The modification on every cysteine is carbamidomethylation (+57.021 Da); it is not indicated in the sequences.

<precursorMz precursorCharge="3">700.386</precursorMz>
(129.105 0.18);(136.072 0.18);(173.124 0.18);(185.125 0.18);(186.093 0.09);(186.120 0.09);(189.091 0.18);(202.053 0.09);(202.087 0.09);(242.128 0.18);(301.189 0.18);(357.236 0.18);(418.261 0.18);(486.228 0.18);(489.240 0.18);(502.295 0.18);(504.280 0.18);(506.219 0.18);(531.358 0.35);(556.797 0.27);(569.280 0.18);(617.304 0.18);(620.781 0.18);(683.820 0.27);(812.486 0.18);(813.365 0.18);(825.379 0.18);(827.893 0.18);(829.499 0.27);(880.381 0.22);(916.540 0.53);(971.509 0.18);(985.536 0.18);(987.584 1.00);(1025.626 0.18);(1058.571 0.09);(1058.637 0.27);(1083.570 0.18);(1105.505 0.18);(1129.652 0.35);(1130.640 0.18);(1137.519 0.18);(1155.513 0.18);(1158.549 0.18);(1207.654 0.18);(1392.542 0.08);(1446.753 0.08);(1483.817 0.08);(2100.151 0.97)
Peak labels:
* 418.26 = y4
* 531.36 = y5
* 829.50 = y8
* 916.54 = y9
* 987.58 = y10
* 1058.64 = y11
* 1129.65 = y12
* 486.23 = b5
* 556.80 = b11²⁺
* 812.49 = y8-NH3
Top hit: AGDKNKDIQAAASNALLSIAK (0.90)
Modified residues: none
Elemental formula: C89H155N27O31
Calculated mass: 2098.1382 Da
Explained intensity: 33%
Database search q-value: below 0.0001
Order not shown by the fragments: A1-N5, K6-Q9, N14-L16, S18-K21

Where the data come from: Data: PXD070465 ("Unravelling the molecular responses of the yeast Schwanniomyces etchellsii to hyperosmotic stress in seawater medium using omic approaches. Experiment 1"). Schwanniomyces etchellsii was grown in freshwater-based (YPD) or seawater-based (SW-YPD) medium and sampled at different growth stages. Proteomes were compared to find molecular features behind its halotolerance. Conditions of this sample: organism: Schwanniomyces etchellsii; strain: CECT 11406; material: yeast cells. Proteolysis was carried out with trypsin. MS/MS acquired on TripleTOF 6600+.